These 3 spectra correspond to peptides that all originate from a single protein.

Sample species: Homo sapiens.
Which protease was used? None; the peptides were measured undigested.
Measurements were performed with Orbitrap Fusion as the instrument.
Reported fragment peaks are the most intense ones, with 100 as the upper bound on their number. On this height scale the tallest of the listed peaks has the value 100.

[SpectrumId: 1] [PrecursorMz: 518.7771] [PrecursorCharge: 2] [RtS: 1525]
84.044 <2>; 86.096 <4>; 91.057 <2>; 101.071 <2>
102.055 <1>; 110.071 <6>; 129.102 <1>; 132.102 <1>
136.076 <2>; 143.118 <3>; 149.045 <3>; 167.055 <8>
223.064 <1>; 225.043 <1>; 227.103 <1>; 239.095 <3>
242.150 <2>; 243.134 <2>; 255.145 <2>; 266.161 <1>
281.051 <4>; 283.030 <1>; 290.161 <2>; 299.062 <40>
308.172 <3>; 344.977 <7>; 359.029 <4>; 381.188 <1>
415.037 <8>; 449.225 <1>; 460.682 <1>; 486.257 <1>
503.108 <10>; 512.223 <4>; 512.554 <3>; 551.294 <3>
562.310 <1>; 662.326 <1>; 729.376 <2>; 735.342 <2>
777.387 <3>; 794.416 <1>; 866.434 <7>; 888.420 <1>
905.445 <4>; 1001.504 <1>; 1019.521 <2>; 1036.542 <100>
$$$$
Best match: GIHKDPEQL
Match confidence: 0.99
Other possibilities: n/a
Ion assignments: 84.04: immonium E-H2O | 86.10: immonium L/I | 101.07: immonium Q | 102.06: immonium E | 110.07: immonium H | 132.10: y1 | 143.12: a2 | 242.15: y2-H2O | 243.13: y2-NH3 | 290.16: b3-H2O | 308.17: b3 | 486.26: y4 | 551.29: b5 | 729.38: y6 | 777.39: b7 | 866.43: y7 | 888.42: b8-NH3 | 905.45: b8 | 1036.54: parent

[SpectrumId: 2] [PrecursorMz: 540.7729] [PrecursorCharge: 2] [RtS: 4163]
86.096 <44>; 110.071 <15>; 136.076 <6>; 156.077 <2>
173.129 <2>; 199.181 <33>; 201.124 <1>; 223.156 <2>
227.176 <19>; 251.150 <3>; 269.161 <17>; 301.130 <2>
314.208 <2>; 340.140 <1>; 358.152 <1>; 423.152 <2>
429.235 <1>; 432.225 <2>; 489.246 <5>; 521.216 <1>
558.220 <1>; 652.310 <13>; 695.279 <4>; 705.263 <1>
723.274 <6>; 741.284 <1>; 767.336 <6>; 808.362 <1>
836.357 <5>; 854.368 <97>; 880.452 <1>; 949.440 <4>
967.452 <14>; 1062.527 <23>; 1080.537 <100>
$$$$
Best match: LLSDYGYHL
Match confidence: 0.99
Other possibilities: n/a
Ion assignments: 86.10: immonium L/I | 110.07: immonium H | 136.08: immonium Y | 173.13: internal LS-CO | 199.18: a2 | 201.12: internal LS | 227.18: b2 | 251.15: y2-H2O | 269.16: y2 | 301.13: internal YH | 314.21: b3 | 358.15: internal GYH | 423.15: internal SDYG | 429.24: b4 | 432.23: y3 | 489.25: y4 | 521.22: internal YGYH | 652.31: y5 | 767.34: y6 | 836.36: y7-H2O | 854.37: y7 | 949.44: b8 | 967.45: y8 | 1080.54: parent

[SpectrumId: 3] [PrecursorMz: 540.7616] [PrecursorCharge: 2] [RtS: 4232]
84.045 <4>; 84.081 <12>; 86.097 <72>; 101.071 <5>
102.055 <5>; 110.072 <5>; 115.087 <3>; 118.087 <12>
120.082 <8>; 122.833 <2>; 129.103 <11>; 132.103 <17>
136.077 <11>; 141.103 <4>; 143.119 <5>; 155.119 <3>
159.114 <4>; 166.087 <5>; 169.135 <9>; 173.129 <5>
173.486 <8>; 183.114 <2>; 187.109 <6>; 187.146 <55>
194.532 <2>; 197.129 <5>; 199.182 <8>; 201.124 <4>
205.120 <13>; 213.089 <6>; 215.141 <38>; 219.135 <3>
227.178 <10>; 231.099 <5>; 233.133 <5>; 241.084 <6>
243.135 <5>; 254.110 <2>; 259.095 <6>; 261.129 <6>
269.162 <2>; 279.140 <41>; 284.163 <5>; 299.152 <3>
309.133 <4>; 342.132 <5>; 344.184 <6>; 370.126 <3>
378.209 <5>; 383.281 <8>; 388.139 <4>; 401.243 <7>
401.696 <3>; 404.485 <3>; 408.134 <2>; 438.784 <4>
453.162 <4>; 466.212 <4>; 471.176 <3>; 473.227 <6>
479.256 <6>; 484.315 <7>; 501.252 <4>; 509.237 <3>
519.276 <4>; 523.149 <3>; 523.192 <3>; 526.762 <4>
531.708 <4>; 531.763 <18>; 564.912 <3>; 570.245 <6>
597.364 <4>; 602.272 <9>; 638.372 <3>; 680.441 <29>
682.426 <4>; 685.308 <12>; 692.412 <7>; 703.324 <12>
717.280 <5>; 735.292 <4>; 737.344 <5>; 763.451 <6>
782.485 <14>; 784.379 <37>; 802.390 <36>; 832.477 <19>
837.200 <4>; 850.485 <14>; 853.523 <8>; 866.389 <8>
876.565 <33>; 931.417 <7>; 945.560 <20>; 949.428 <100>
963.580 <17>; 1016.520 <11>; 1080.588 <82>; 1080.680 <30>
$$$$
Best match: TLEEETVM[Oxidation]L
Match confidence: 0.99
Other possibilities: n/a
Ion assignments: 84.05: immonium E-H2O | 86.10: immonium L/I | 102.06: immonium E | 132.10: y1 | 173.13: internal TV-CO | 183.11: internal TV-H2O | 187.15: a2 | 197.13: b2-H2O | 201.12: internal TV | 213.09: internal ET-H2O | 215.14: b2 | 231.10: internal ET | 241.08: internal EE-H2O | 243.14: internal LE | 259.10: internal EE | 261.13: y2-H2O | 279.14: y2 | 344.18: b3 | 370.13: internal EEE-H2O | 378.21: y3 | 388.14: internal EEE | 473.23: b4 | 479.26: y4 | 531.76: parent-H2O 2+ | 602.27: b5 | 685.31: b6-H2O | 703.32: b6 | 737.34: y6 | 784.38: b7-H2O | 802.39: b7 | 866.39: y7 | 931.42: b8-H2O | 949.43: b8
Looks chimeric with: KLLEPVPVSV (2+), giving 118.09: y1 | 205.12: y2 | 401.24: y4 | 484.32: b4 | 597.36: y6 | 680.44: b6 | 876.57: b8

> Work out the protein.
DNA-directed RNA polymerase II subunit RPB2 (POLR2B, P30876).

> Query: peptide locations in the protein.
GIHKDPEQL (575-583), TLEEETVML (667-675), LLSDYGYHL (1014-1022).

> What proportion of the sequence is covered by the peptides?
Sequence coverage is 2% (27 of 1174 residues).